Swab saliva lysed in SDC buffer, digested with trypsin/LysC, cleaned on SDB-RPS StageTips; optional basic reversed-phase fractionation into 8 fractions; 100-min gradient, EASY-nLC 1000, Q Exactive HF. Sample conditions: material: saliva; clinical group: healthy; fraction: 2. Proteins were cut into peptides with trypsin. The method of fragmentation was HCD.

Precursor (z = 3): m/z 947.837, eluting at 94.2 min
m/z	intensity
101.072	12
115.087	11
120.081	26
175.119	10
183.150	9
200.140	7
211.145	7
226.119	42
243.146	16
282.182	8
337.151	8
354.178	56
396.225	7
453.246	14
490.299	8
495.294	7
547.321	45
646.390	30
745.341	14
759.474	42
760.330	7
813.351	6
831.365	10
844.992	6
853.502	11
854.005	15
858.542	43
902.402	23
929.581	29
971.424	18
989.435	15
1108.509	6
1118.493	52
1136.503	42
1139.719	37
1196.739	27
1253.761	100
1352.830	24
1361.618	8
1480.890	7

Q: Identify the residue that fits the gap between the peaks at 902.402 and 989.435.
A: A gap of 87.033 fits serine (S), residue mass 87.032.

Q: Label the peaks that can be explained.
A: {"175.119": "y1", "490.299": "y4", "547.321": "y5", "646.390": "y6", "759.474": "y7", "858.542": "y8", "929.581": "y9", "1139.719": "y11", "1196.739": "y12", "1253.761": "y13", "1352.830": "y14", "1480.890": "y15", "853.502": "y17^2", "337.151": "b6^2", "760.330": "b7", "831.365": "b8", "902.402": "b9", "989.435": "b10", "1136.503": "b11", "1361.618": "b13", "745.341": "b14^2", "844.992": "y17-NH3^2", "813.351": "b8-H2O", "971.424": "b10-H2O", "1118.493": "b11-H2O", "1108.509": "a11", "183.150": "internal-PL-CO", "211.145": "internal-PL", "226.119": "internal-PQ", "282.182": "internal-PLA", "354.178": "internal-PQQ", "453.246": "internal-PQQV", "101.072": "imm(Q)", "120.081": "imm(F)", "854.005": "y17^2 13C"}

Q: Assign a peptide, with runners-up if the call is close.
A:
- FSAETHSAASFPQQVGGPLAVLVGTTIR	almost certain, 99%

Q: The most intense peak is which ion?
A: The peak at m/z 1253.761 belongs to y13, i.e. the last 13 residues (GGPLAVLVGTTIR), charge 1+.

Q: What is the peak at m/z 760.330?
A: The annotation at m/z 760.330 is b7, which stands for the first 7 residues (FSAETHS), charge 1+.

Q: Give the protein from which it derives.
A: V-set and immunoglobulin domain-containing protein 10-like (VSIG10L, Q86VR7), residues 181 to 208.

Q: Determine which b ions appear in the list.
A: b6, b7, b8, b9, b10, b11, b13 and b14.